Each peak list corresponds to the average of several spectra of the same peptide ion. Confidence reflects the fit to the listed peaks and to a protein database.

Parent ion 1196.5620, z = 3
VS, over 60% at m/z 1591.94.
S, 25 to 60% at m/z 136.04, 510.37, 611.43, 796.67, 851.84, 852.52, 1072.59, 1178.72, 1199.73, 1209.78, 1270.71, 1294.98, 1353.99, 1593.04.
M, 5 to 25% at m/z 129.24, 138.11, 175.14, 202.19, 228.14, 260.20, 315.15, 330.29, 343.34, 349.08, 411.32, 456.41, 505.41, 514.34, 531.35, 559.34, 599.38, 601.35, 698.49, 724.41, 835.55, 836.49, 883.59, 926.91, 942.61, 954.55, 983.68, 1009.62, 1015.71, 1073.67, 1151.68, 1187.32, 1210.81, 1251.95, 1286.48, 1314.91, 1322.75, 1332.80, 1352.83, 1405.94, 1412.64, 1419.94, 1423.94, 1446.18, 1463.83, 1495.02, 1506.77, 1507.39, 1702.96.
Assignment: LNSNFSSSYSDNNQFYQPATIHGYQLTSYLK (very high)
PTMs: none
Calculated mass: 3586.6641 Da
Bond coverage: 14 of 30
Peaks accounted for: 129.24 -> y(1)-H2O | 136.04 -> immonium Y | 228.14 -> b(2) | 260.20 -> y(2) | 315.15 -> b(3) | 411.32 -> b(4)-H2O | 510.37 -> y(4) | 559.34 -> b(5)-NH3 | 611.43 -> y(5) | 724.41 -> y(6) | 796.67 -> y(14)(2+) | 835.55 -> y(7)-NH3 | 852.52 -> y(7) | 1015.71 -> y(8) or y(17)(2+) | 1072.59 -> y(9) | 1073.67 -> y(9) isotope | 1209.78 -> y(10) | 1210.81 -> y(10) isotope | 1294.98 -> y(22)(2+) | 1322.75 -> y(11) | 1412.64 -> b(13)-H2O | 1419.94 -> y(24)(2+) | 1423.94 -> y(12) or b(25)-H2O(2+) | 1506.77 -> y(26)(2+) | 1591.94 -> y(14) | 1593.04 -> y(14) isotope | 1702.96 -> y(15)-NH3

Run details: Source species: Zea mays. How were the ions fragmented? By HCD. The fragment scans are low resolution (about ±0.5 m/z).